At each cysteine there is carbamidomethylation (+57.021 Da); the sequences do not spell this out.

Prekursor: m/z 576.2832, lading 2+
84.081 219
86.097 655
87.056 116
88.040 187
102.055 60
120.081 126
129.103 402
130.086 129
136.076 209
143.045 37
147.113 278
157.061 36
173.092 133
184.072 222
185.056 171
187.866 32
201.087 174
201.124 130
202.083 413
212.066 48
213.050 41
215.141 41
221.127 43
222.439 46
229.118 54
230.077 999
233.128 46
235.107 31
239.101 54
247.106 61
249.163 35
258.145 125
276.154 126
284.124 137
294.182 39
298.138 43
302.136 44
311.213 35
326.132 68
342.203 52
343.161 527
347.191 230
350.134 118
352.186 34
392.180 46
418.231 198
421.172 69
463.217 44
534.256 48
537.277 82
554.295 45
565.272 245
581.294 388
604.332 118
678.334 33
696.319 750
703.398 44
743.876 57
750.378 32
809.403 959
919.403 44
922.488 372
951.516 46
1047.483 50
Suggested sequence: NDLLDYAAEK
Estimated probability: 99%
Modified residues: none
Molecular formula: C50H78N12O19
Calculated mass: 1150.5506 Da
Backbone bonds with an ion: 8 of 9
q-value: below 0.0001
Protein's organism: Verticillium dahliae
Residues the ladder does not order: N1-D2
Assignments:
84.081 219 immonium K-NH3
86.097 655 immonium L/I
87.056 116 a1
88.040 187 immonium D
102.055 60 immonium E
120.081 126 ?
129.103 402 y1-H2O
130.086 129 y1-NH3
136.076 209 immonium Y
143.045 37 ?
147.113 278 y1
157.061 36 ?
173.092 133 int AE-CO
184.072 222 ?
185.056 171 ?
187.866 32 ?
201.087 174 int AE
201.124 130 int DL-CO
202.083 413 a2
212.066 48 b2-H2O
213.050 41 b2-NH3
215.141 41 ?
221.127 43 ?
222.439 46 ?
229.118 54 int DL
230.077 999 b2
233.128 46 ?
235.107 31 int YA
239.101 54 ?
247.106 61 ?
249.163 35 ?
258.145 125 y2-H2O
276.154 126 y2
284.124 137 ?
294.182 39 ?
298.138 43 ?
302.136 44 ?
311.213 35 ?
326.132 68 b3-NH3
342.203 52 int DLL
343.161 527 b3
347.191 230 y3
350.134 118 int DYA
352.186 34 ?
392.180 46 int LDY
418.231 198 y4
421.172 69 int DYAA
463.217 44 int LDYA
534.256 48 ?
537.277 82 ?
554.295 45 ?
565.272 245 ?
581.294 388 y5
604.332 118 ?
678.334 33 ?
696.319 750 y6
703.398 44 ?
743.876 57 ?
750.378 32 ?
809.403 959 y7
919.403 44 ?
922.488 372 y8
951.516 46 ?
1047.483 50 ?

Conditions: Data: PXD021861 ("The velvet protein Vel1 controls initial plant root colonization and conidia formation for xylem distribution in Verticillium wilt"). Species of origin: Verticillium dahliae JR2. Recorded for this sample: strain: JR2; material: mycelium; medium: potato dextrose medium; time: 72 h growth; extract: GFP-Trap affinity pull-down. Digestion: trypsin. The instrument used was Q Exactive HF. Fragment m/z values are singly charged equivalents where a charge could be assigned, and as recorded otherwise.